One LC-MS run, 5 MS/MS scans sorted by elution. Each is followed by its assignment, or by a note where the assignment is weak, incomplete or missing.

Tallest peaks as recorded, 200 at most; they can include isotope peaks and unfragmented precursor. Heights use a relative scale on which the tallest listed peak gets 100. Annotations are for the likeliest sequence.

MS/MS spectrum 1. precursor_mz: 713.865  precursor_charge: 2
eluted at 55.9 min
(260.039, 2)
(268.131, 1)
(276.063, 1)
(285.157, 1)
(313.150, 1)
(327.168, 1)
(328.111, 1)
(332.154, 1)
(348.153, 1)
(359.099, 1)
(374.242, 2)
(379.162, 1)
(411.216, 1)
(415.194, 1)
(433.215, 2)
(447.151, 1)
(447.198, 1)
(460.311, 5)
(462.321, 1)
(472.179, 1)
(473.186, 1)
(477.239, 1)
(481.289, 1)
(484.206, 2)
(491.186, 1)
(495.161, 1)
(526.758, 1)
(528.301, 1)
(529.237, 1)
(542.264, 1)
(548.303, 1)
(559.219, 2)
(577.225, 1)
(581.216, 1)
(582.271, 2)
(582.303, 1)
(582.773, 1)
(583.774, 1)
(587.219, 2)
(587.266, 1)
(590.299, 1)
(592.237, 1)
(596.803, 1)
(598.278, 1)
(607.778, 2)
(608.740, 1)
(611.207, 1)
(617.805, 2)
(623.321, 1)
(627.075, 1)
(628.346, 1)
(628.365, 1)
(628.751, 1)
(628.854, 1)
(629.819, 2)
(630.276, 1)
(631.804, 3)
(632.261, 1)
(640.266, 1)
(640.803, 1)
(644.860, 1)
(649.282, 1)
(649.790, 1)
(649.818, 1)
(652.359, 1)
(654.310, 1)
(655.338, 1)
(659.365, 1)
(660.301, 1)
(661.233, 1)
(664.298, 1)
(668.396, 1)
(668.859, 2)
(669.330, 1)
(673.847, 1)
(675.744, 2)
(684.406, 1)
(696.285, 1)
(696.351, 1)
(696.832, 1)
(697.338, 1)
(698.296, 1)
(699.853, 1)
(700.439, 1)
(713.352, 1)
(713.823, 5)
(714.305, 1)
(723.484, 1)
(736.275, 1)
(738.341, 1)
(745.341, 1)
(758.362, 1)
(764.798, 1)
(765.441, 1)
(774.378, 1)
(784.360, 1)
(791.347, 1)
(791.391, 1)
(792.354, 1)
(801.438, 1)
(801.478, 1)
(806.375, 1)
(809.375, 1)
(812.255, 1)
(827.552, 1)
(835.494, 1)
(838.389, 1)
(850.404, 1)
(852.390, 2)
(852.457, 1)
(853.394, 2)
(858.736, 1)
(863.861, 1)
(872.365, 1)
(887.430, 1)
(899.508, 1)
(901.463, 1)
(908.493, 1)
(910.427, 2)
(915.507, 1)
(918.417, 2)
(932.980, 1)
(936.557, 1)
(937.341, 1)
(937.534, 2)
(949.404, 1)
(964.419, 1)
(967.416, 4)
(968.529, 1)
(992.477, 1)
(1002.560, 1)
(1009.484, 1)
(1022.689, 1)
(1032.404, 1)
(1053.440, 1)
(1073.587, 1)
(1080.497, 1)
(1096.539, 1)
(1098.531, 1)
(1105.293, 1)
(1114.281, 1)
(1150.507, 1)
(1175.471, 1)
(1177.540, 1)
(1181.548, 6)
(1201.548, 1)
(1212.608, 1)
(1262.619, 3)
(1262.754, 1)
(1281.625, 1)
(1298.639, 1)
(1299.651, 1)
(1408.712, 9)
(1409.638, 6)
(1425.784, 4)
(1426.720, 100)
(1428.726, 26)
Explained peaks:
| m/z | ion |
|---|---|
| 460.31 | y4 |
| 835.49 | y7 +LFD |
| 936.56 | y8 +T |
| 1298.64 | y11 +SDC(+57.02) |
| 649.82 | y11^2 |
| 491.19 | b4 |
| 592.24 | b5 +T |
| 852.39 | b7 +LF |
| 967.42 | b8 +D |
| 484.21 | b8^2 |
| 1080.50 | b9 +L |
| 1181.55 | b10 +T |
| 640.80 | b11^2 +V |
| 313.15 | b3-18 |
| 473.19 | b4-18 |
| 949.40 | b8-18 |
| 582.27 | b10-18^2 |
| 1262.62 | b11-18 |
| 631.80 | b11-18^2 |
| 1426.72 | precursor |
| 582.77 | b10-18^2 iso1 |
| 853.39 | b7 iso1 |
| 1299.65 | y11 iso1 |
Rank 1: KSDC(+57.02)TLFDLTVK
Chance of being right: 90%
Neutral mass: 1425.715 Da
Probably co-isolated: LLSGFTADTSM(+15.99)LR (2+), giving y6 738.34, y7 809.38, y8 910.43, y11 1201.55

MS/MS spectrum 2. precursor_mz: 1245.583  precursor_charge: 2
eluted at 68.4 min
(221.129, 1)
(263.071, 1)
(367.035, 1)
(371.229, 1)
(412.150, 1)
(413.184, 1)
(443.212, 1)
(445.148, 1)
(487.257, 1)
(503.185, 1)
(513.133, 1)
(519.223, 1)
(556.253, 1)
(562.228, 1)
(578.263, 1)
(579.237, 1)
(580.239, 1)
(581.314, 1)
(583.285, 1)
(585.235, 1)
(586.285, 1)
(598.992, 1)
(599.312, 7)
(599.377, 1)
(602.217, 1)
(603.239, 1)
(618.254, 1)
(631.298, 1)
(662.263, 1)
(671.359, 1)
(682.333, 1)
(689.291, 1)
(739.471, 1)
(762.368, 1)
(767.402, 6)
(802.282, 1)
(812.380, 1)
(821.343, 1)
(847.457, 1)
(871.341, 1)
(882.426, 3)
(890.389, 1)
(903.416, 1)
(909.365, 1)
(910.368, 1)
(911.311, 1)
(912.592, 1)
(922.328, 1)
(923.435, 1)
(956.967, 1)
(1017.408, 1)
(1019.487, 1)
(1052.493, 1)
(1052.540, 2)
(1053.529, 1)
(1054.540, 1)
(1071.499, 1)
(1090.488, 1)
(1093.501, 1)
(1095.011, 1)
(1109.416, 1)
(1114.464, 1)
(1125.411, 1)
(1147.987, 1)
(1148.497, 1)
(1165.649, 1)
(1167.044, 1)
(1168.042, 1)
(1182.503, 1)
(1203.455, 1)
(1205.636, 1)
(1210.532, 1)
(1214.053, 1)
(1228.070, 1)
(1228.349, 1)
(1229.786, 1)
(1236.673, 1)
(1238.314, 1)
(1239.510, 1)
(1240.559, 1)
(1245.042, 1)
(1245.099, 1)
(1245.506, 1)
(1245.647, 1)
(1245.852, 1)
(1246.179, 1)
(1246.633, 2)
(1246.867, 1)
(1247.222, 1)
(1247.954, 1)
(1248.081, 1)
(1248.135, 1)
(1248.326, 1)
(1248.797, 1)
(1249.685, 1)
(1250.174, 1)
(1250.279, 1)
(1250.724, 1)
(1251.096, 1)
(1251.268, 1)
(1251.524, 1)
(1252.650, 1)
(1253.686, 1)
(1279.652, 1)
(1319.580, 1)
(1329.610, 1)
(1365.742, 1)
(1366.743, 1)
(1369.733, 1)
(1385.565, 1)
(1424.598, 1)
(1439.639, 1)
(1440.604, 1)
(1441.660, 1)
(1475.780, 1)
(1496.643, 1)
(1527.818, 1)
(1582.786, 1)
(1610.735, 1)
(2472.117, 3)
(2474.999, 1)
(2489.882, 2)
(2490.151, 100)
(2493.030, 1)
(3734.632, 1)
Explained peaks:
| m/z | ion |
|---|---|
| 599.31 | y5 |
| 767.40 | y7 +PA |
| 882.43 | y8 +D |
| 1052.54 | y10 +GL |
| 1252.65 | y12 +SI |
| 1365.74 | y13 +I |
| 1582.79 | y15 +GC(+57.02) |
| 579.24 | b6 |
| 821.34 | b8 +QN |
| 1125.41 | b11 +SGC(+57.02) |
| 581.31 | y5-18 |
| 689.29 | b7-18 |
| 2490.15 | precursor |
| 1366.74 | y13 iso1 |
Rank 1: TGFTGDQNSGC(+57.02)ISIGLDPAPPTER
Chance of being right: 60%
Lower-ranked matches: anything else (confidence 40%)
Neutral mass: 2489.151 Da

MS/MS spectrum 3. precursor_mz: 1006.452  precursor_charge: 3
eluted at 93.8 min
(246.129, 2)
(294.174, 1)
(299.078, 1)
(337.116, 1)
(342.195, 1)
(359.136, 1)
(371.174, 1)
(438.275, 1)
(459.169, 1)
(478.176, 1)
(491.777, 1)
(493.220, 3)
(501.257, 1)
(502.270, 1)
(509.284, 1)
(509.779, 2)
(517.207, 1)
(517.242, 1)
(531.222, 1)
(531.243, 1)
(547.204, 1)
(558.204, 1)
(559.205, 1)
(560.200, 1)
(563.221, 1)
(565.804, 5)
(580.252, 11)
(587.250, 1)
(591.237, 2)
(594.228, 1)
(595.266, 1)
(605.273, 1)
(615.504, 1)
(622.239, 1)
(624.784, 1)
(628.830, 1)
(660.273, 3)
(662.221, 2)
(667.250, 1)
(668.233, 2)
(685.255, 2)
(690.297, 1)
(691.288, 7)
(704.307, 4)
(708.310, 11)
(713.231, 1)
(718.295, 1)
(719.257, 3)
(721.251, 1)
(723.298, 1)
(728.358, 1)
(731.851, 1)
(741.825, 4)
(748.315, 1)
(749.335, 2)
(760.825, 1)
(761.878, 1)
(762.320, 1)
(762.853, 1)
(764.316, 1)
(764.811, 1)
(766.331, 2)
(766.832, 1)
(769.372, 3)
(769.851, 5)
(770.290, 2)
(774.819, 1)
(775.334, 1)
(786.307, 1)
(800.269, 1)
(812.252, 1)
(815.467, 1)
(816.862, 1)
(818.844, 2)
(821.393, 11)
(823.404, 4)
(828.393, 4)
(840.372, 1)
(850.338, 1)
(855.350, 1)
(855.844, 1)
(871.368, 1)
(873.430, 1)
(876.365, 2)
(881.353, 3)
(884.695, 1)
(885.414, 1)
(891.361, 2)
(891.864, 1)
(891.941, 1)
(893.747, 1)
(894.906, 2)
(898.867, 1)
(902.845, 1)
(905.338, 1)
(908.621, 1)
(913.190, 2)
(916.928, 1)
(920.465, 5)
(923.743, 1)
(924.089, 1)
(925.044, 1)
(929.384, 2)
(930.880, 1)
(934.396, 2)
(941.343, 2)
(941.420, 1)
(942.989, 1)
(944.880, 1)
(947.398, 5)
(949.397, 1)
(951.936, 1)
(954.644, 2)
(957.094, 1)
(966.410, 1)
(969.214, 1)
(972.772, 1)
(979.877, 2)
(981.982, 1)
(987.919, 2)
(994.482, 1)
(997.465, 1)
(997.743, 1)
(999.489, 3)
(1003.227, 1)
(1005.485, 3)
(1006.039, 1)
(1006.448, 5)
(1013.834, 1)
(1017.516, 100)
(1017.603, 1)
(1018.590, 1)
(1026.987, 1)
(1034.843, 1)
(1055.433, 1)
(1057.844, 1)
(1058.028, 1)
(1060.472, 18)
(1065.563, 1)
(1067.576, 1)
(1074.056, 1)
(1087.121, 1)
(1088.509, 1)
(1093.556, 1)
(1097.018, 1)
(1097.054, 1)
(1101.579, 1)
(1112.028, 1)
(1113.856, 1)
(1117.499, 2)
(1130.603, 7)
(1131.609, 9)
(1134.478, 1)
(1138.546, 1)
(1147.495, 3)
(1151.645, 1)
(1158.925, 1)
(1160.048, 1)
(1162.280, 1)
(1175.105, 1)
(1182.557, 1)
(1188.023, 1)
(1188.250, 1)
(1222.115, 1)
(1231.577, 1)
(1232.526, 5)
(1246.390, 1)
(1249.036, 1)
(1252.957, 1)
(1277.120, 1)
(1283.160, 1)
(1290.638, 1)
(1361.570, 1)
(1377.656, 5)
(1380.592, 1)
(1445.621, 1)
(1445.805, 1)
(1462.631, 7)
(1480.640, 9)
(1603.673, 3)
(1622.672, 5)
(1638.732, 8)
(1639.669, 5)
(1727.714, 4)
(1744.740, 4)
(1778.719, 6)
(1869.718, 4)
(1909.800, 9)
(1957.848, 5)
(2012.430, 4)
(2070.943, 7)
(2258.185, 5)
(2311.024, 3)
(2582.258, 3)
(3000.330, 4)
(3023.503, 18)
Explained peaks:
| m/z | ion |
|---|---|
| 493.22 | y3 +WC(+57.02)K |
| 580.25 | y4 +S |
| 708.31 | y5 +Q |
| 821.39 | y6 +L |
| 920.47 | y7 +V |
| 1017.52 | y8 +P |
| 1130.60 | y9 +I |
| 565.80 | y9^2 |
| 1290.64 | y10 +C(+57.02) |
| 1377.66 | y11 +S |
| 1638.73 | y13 +TC(+57.02) |
| 1957.85 | y16 +GDF |
| 2070.94 | y17 +I |
| 704.31 | b6 |
| 947.40 | b8 +DQ |
| 1060.47 | b9 +I |
| 1117.50 | b10 +G |
| 1232.53 | b11 +D |
| 1480.64 | b13 +FT |
| 1727.71 | b15 +C(+57.02)S |
| 563.22 | y4-17 |
| 690.30 | y5-18 |
| 691.29 | y5-17 |
| 999.49 | y8-18 |
| 760.83 | y12-17^2 |
| 929.38 | b8-18 |
| 1361.57 | b12-18 |
| 1462.63 | b13-18 |
| 1622.67 | b14-18 |
| 1869.72 | b16-18 |
| 1006.45 | precursor^3 |
| 359.14 | internal-PTC(+57.02) |
| 371.17 | internal-C(+57.02)IP |
| 517.21 | internal-C(+57.02)LDQ |
| 587.25 | internal-PTC(+57.02)LD |
| 1131.61 | y9 iso1 |
Rank 1: MTPTC(+57.02)LDQIGDFTC(+57.02)SC(+57.02)IPVLQSWC(+57.02)K
Chance of being right: 99%
Neutral mass: 3016.334 Da

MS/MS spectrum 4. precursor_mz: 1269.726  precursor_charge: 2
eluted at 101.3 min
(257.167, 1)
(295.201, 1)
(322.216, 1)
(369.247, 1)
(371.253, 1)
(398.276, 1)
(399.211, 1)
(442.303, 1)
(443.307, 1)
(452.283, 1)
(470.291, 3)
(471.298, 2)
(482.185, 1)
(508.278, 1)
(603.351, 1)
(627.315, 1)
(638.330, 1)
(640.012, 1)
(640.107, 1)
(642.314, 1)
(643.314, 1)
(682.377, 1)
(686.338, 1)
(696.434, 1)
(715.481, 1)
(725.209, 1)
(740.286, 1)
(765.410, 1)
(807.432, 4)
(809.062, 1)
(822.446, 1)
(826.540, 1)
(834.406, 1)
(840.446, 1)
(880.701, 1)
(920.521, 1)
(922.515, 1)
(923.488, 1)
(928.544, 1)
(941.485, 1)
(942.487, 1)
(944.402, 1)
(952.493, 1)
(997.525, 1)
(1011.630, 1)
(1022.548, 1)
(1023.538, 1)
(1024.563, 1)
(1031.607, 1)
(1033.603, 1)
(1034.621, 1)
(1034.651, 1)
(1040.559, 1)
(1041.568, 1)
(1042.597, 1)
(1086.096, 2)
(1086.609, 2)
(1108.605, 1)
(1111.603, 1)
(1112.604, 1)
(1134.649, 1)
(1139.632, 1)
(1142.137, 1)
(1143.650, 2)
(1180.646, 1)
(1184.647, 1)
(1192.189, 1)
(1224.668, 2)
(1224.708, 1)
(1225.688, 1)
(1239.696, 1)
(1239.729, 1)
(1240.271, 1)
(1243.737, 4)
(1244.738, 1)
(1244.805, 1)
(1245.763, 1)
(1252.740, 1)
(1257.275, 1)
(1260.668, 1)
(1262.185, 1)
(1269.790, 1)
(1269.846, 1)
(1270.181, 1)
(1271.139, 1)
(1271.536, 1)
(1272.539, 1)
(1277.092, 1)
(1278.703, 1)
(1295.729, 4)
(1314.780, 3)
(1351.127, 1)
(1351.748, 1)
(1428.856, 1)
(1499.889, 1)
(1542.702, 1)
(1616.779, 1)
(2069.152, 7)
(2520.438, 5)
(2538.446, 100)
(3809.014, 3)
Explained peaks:
| m/z | ion |
|---|---|
| 508.28 | y4 |
| 807.43 | y7 +GIE |
| 920.52 | y8 +L |
| 1033.60 | y9 +L |
| 1243.74 | y11 +PL |
| 1314.78 | y12 +A |
| 2069.15 | y20 |
| 1142.14 | y22^2 +LT |
| 369.25 | b4 |
| 470.29 | b5 +T |
| 682.38 | b7 +PD |
| 840.45 | b9 +GT |
| 941.49 | b10 +T |
| 1040.56 | b11 +V |
| 1111.60 | b12 +A |
| 1224.67 | b13 +L |
| 1295.73 | b14 +A |
| 452.28 | b5-18 |
| 822.45 | b9-18 |
| 923.49 | b10-18 |
| 1022.55 | b11-18 |
| 442.30 | a5 |
| 2538.45 | precursor |
| 471.30 | b5 iso1 |
| 1244.74 | y11 iso1 |
Rank 1: GVVLTPDGTTVALAPLLLGIEYGLR
Chance of being right: 90%
Neutral mass: 2537.437 Da

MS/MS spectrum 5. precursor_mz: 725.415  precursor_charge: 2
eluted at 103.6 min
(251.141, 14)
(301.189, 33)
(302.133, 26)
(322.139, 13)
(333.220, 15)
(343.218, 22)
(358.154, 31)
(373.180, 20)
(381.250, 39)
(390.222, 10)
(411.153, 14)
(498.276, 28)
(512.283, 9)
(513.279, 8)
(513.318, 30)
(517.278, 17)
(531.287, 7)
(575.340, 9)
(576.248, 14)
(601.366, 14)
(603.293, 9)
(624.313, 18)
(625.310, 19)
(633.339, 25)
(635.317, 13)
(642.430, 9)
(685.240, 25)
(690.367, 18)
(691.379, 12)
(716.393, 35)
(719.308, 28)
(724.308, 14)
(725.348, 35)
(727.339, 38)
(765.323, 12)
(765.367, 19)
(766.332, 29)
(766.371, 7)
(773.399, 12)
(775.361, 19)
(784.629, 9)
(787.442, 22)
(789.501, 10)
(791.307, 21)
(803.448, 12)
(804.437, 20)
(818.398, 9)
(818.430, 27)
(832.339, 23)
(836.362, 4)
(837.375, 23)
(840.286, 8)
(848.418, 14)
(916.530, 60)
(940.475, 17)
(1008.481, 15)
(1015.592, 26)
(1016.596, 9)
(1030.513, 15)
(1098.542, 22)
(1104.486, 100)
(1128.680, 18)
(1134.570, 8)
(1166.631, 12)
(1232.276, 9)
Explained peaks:
| m/z | ion |
|---|---|
| 575.34 | y5 |
| 690.37 | y6 +D |
| 803.45 | y7 +I |
| 916.53 | y8 +I |
| 1015.59 | y9 +V |
| 1128.68 | y10 +L |
| 322.14 | b3 +SFS |
| 716.39 | precursor-18^2 |
| 1016.60 | y9 iso1 |
Rank 1: SFSLVIIDEISVK
Chance of being right: 90%
Neutral mass: 1448.815 Da

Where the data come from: Peptides were produced with trypsin as the protease. Measurements were performed with timsTOF Pro as the instrument.